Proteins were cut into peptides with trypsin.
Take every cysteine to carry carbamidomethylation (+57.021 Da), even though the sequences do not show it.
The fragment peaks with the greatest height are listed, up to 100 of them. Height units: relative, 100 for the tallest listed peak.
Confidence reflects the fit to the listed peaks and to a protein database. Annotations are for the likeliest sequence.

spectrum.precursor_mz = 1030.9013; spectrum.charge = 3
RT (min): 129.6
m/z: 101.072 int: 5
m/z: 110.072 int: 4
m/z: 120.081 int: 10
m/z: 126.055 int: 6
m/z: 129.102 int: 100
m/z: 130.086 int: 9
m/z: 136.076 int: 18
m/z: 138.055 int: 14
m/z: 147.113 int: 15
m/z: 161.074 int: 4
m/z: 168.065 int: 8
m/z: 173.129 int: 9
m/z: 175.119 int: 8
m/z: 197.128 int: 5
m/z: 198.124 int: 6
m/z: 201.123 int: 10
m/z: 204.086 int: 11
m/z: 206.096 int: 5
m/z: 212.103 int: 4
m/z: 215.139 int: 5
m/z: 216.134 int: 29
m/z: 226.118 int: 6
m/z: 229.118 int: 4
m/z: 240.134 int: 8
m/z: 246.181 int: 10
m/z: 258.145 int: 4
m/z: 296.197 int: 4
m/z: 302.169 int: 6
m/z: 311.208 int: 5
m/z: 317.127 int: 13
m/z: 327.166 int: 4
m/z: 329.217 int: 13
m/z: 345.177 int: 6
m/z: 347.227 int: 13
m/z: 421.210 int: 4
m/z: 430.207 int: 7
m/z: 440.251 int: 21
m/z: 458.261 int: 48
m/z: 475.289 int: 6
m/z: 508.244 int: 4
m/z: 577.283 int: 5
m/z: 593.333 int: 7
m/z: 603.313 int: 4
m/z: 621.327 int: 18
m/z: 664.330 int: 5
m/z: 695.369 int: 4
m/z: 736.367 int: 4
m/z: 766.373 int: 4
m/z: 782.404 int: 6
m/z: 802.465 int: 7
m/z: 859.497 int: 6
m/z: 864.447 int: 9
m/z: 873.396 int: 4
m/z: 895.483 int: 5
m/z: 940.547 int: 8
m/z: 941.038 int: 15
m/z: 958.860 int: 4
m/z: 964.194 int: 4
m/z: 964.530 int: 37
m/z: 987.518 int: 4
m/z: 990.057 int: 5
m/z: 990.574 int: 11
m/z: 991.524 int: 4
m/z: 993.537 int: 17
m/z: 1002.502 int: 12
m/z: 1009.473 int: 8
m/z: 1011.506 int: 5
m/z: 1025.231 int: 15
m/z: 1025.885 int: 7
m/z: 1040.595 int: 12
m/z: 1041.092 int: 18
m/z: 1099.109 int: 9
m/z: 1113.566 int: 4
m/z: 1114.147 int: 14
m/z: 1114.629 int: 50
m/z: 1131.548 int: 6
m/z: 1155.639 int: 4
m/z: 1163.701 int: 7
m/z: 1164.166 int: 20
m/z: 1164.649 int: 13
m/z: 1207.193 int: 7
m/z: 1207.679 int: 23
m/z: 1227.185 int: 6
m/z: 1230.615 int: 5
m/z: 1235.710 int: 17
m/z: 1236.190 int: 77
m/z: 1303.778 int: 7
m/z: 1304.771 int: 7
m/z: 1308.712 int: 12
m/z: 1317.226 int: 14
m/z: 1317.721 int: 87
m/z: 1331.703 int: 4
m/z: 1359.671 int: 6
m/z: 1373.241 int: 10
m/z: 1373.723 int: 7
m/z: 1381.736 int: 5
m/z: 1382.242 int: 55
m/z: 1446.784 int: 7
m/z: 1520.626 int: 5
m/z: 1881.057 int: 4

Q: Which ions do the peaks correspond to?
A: 147.11 -> y1, 246.18 -> y2, 347.23 -> y3, 475.29 -> y4, 695.37 -> y6, 782.40 -> y7, 895.48 -> y8, 1303.78 -> y12, 802.47 -> y15²⁺, 940.55 -> y17²⁺, 990.06 -> y18²⁺, 1040.60 -> y19²⁺, 1114.15 -> y20²⁺, 1207.19 -> y22²⁺, 1235.71 -> y23²⁺, 1317.23 -> y24²⁺, 1381.74 -> y25²⁺, 964.19 -> y26³⁺, 201.12 -> b2, 329.22 -> b3, 458.26 -> b4, 621.33 -> b5, 864.45 -> b8, 1011.51 -> b9, 1227.19 -> b23²⁺, 1308.71 -> b24²⁺, 129.10 -> y1-H2O, 130.09 -> y1-NH3, 1373.24 -> y25-NH3²⁺, 311.21 -> b3-H2O, 440.25 -> b4-H2O, 603.31 -> b5-H2O, 173.13 -> a2, 593.33 -> a5, 1025.23 -> precursor-NH3³⁺, 240.13 -> internal-LGS-H2O, 258.15 -> internal-LGS, 327.17 -> internal-SKE-H2O, 345.18 -> internal-SKE, 421.21 -> internal-KEY, 508.24 -> internal-SKEY, 101.07 -> immonium Q, 120.08 -> immonium F, 136.08 -> immonium Y, 1041.09 -> y19²⁺ isotope, 1304.77 -> y12 isotope

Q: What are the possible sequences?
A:
1) LSKEYGSVFTVYLGSRPVIVLSGYQTVK (0.99)